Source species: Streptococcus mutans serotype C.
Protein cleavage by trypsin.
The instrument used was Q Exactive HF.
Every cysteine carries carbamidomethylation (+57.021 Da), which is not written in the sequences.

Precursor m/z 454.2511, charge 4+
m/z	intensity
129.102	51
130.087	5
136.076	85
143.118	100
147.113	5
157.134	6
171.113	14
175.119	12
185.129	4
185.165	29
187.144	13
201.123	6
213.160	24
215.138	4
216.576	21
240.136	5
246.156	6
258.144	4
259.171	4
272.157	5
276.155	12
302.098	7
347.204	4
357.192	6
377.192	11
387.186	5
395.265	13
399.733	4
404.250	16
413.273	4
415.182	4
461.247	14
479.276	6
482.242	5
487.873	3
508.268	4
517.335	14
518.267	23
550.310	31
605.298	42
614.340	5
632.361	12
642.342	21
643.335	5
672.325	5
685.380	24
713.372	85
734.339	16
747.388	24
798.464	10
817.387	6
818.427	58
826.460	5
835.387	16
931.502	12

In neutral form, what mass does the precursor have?
The expression (m/z − 1.00728) × 4 evaluates to 1812.975 Da.

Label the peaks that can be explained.
y1-H2O 129.102, y1-NH3 130.087, imm(Y) 136.076, a2 143.118, y1 147.113, b2 171.113, internal-PAA 240.136, y2-H2O 258.144, y4(2+) 259.171, y2 276.155, internal-ADD 302.098, internal-YGR 377.192, y3 404.250, internal-IADD 415.182, y4 517.335, y5 632.361, y6 747.388, y7 818.427, y8 931.502

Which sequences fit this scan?
GLYGRPPAAIADDIKEK 0.99
Probably co-isolated: LVVTITESGNTAR, charge 3, m/z 454.25; its peaks: y1 175.119, b2 213.160, y2 246.156, y3 347.204, b4 413.273, y4 461.247, y5 518.267, y6 605.298, y7 734.339, y8 835.387